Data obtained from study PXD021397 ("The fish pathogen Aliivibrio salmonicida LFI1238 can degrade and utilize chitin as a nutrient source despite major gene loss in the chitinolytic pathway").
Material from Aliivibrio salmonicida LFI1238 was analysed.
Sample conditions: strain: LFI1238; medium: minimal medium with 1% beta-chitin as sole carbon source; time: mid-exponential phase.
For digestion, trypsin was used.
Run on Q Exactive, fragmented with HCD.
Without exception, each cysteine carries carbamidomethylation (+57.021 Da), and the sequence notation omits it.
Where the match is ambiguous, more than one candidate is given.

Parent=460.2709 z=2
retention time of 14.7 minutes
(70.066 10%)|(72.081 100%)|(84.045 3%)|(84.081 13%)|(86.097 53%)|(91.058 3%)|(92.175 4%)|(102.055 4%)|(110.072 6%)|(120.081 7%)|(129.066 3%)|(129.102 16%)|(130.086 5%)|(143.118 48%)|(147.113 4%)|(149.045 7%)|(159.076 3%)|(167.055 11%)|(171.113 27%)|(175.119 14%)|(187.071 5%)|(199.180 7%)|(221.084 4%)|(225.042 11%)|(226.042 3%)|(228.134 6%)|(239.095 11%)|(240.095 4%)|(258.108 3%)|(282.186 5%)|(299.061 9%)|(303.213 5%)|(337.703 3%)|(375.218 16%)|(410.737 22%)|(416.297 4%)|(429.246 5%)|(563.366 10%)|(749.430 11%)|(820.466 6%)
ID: VAGEFIKR (99%)
PTMs: none
Molecular formula: C42H70N12O11
Mass error: -1.6 ppm
Share of listed intensity explained: 76%
Backbone bonds with an ion: 7 of 7
From protein: Aminotransferase (aspC, B6EMI6)
Protein positions: 112-119
Species: Aliivibrio salmonicida
Measured neutral mass: 918.527 Da
Order not shown by the fragments: none
Fragment ions: immonium V = 72.081 | immonium E-H2O = 84.045 | immonium K-NH3 = 84.081 | immonium L/I = 86.097 | immonium E = 102.055 | immonium F = 120.081 | internal AG = 129.066 | a2 = 143.118 | internal GE-CO = 159.076 | b2 = 171.113 | y1 = 175.119 | internal GE = 187.071 | b3 = 228.134 | internal AGE = 258.108 | y4^2 = 282.186 | y2 = 303.213 | y5-H2O^2 = 337.703 | y6^2 = 375.218 | y7^2 = 410.737 | y3 = 416.297 | y4 = 563.366 | y6 = 749.430 | y7 = 820.466